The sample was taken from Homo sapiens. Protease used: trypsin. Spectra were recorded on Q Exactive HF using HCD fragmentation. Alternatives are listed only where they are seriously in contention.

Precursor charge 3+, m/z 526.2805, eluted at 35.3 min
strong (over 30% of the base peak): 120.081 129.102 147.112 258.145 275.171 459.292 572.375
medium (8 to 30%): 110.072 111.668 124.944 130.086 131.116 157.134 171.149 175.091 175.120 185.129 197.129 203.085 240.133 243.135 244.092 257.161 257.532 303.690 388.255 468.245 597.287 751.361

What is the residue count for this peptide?
Residues: 13.

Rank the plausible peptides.
EKLDEFNELAIQK
Confidence: near certain, 99%

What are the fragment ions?
imm. F 120.08, y1-H2O 129.10, y1-NH3 130.09, y1 147.11, int. LA-CO 157.13, int. LA 185.13, b2-H2O 240.13, int. EL 243.14, int. NE 244.09, y2-H2O 257.16, b2 258.15, y2 275.17, y3 388.26, y4 459.29, b4-H2O 468.25, y5 572.38, b5-H2O 597.29

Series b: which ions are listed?
b2.